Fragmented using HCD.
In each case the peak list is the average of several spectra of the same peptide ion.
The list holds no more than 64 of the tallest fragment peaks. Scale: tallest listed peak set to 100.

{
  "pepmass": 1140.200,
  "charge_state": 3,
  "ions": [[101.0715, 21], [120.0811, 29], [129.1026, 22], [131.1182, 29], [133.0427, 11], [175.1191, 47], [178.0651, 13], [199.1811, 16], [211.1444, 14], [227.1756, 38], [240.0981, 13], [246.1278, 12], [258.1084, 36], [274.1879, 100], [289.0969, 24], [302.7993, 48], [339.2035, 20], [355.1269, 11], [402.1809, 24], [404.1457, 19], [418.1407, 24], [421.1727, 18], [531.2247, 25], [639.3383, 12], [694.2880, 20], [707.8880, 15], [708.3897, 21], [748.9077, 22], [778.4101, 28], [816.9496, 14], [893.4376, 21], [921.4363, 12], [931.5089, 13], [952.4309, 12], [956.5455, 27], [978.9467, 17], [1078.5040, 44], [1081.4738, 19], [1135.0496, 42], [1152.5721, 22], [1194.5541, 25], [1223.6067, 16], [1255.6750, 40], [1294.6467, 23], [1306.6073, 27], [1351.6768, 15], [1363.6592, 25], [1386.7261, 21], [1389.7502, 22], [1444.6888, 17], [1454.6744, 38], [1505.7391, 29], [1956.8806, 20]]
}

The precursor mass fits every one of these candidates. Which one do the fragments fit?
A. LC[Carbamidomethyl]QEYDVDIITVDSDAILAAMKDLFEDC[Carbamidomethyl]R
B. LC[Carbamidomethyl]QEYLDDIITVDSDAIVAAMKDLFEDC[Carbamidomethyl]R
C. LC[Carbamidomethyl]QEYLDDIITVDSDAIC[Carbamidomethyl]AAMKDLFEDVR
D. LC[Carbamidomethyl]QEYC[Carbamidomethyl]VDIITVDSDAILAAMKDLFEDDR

It is C, LC[Carbamidomethyl]QEYLDDIITVDSDAIC[Carbamidomethyl]AAMKDLFEDVR. Matches among the b and y ions: 5 for A, 9 for B, 15 for C and 5 for D.

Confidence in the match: 99%
Peak labels:
ion	m/z
y1	175.12
y2	274.19
y6	778.41
y7	893.44
y9	1152.57
y10	1223.61
y11	1294.65
y12	1454.67
y19++	1078.50
y20++	1135.05
y23++	1306.61
y25++	1444.69
b3	402.18
b4	531.22
b5	694.29
a2	246.13
internal-II-CO	199.18
internal-II	227.18
internal-QE-H2O	240.10
internal-QE	258.11
internal-C[Carbamidomethyl]Q	289.10
internal-C[Carbamidomethyl]QE	418.14
internal-QEY	421.17
imm(Q)	101.07
imm(F)	120.08
imm(C(cam))	133.04